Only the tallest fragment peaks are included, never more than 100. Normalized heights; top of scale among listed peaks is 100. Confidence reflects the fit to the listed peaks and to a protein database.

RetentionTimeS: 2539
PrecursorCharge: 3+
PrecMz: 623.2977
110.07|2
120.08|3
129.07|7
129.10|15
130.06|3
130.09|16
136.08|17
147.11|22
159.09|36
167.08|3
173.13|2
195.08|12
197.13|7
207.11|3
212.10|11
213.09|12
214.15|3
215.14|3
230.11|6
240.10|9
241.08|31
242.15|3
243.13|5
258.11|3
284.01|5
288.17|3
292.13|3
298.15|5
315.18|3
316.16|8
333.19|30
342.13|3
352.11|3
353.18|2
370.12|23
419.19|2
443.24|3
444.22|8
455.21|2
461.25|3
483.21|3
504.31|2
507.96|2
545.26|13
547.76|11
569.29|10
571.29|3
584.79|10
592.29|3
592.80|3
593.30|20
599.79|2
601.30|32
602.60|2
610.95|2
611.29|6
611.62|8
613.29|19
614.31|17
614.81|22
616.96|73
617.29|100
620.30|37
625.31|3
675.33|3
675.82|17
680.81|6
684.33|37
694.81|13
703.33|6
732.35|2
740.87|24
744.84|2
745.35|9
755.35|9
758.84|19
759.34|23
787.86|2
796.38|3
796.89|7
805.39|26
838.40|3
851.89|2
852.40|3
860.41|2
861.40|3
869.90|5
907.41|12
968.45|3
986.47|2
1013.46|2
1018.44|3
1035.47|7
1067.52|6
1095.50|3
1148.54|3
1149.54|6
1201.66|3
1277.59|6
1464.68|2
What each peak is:
mz,ion
129.10,y1-H2O
130.09,y1-NH3
136.08,Y immonium
147.11,y1
159.09,W immonium
214.15,int. LQ-CO
215.14,int. EL-CO
230.11,a2
240.10,b2-H2O
241.08,b2-NH3
242.15,int. LQ
243.13,int. EL
258.11,b2
292.13,int. YQ
315.18,y2-H2O
316.16,y2-NH3
333.19,y2
370.12,b3-NH3
443.24,y3-H2O
444.22,y3-NH3
461.25,y3
483.21,b4-NH3
547.76,b9-H2O²⁺
584.79,y8²⁺
613.29,b10-H2O²⁺
616.96,precursor-H2O³⁺
617.29,precursor-H2O³⁺+i
620.30,y9²⁺
675.33,y10-H2O²⁺
675.82,y10-NH3²⁺
684.33,y10²⁺
694.81,b11-H2O²⁺
732.35,y11-NH3²⁺
740.87,y11²⁺
755.35,y5
758.84,b12-H2O²⁺
759.34,b12-NH3²⁺
805.39,y12²⁺
838.40,b7-NH3
861.40,y13-NH3²⁺
869.90,y13²⁺
1095.50,b9-NH3
Suggested sequence: QEELQARQEMYQWK selected as M+1, probable, 90%
Modifications: none; Chemical formula: C81H123N23O26S; Protein match: Polyunsaturated fatty acid lipoxygenase ALOX15B (ALOX15B, O15296); Observed mass: 1866.871 Da (M+1 peak); Order not fixed by the main ion series: R7-E9, M10-Y11

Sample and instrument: Sample source (organism): Homo sapiens. Digestion: trypsin. How were the ions fragmented? By HCD.